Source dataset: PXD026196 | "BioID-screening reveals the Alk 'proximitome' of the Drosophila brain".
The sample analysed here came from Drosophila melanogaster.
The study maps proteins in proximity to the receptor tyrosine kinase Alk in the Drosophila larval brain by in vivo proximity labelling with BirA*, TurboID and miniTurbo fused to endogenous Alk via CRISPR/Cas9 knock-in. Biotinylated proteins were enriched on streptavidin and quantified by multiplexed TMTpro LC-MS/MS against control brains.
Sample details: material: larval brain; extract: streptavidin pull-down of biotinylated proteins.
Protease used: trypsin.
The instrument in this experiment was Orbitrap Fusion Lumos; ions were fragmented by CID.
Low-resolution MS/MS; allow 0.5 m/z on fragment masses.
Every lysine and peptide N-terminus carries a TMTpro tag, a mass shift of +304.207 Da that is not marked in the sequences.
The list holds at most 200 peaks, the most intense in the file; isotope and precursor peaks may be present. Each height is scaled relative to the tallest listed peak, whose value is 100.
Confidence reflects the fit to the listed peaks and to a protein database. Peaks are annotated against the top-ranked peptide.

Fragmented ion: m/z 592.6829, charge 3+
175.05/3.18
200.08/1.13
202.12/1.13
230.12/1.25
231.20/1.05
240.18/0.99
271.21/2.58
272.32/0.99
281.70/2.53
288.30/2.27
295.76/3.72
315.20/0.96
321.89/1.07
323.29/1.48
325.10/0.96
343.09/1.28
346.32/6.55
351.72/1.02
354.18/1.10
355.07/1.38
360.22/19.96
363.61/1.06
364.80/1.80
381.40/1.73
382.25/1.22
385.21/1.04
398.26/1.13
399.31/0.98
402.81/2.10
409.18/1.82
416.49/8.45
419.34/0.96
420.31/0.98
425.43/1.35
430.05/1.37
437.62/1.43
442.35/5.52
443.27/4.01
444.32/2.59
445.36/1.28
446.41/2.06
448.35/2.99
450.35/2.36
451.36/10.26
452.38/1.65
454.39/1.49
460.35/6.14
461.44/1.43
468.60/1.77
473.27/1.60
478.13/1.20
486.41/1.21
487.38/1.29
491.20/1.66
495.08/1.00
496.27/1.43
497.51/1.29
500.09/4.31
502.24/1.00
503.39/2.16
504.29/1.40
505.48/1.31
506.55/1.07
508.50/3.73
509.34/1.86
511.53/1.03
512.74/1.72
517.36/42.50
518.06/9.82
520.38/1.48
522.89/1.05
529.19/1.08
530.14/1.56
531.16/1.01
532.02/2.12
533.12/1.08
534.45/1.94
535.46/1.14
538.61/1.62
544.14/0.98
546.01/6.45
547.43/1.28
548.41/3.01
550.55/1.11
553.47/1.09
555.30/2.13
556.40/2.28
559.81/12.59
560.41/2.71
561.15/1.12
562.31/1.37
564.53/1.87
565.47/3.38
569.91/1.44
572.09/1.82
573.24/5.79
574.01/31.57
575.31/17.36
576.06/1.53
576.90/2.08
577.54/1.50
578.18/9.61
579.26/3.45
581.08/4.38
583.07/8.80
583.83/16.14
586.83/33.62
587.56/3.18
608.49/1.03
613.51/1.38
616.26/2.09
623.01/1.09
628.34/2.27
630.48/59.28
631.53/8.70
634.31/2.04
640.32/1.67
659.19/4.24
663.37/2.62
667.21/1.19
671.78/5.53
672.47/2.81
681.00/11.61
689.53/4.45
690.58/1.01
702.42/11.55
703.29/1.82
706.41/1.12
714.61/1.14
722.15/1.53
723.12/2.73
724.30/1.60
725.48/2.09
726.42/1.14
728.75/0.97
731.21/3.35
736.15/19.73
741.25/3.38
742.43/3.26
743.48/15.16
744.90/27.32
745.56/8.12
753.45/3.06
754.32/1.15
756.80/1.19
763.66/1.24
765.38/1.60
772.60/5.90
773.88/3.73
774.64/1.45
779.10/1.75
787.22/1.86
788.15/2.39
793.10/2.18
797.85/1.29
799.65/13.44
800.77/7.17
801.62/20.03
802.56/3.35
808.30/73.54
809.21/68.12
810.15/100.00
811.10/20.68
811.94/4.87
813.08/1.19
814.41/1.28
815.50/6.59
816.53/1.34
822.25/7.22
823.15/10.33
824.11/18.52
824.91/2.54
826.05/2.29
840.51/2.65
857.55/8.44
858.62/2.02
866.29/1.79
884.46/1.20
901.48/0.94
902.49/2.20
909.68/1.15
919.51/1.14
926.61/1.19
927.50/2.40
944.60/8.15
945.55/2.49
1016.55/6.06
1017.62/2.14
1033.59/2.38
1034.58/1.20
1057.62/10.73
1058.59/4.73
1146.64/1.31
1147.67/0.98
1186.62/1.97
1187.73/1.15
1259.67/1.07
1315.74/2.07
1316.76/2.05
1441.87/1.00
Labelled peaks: y1 175.05 | y2-NH3 271.21 | y2 288.30 | b3 2+ 360.22 | y4 517.36 | b7 2+ 574.01 | parent-H2O 3+ 586.83 | y5 or b8 2+ 630.48 | b9 2+ 681.00 | b3-NH3 702.42 | b3-NH3 isotope 703.29 | b10-H2O 2+ 736.15 | y6 743.48 | b10 2+ 744.90 | b11 2+ 801.62 | b4-NH3 815.50 | b4-NH3 isotope 816.53 | y7 857.55 | y7 isotope 858.62 | b5-NH3 902.49 | y8 944.60 | y8 isotope 945.55 | b6 1033.59 | b6 isotope 1034.58 | y9 1057.62 | y9 isotope 1058.59 | y11 1315.74 | y11 isotope 1316.76
Best hit: REELSNILTQLR, 0.99
Formula: C70[13C]7H135N21[15N]2O24
Monoisotopic mass: 1775.0226 Da
Precursor mass error: +2.4 ppm
Matched intensity: 33%
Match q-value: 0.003
Precursor neutral mass: 1775.027 Da
Residues whose order the peaks leave open: none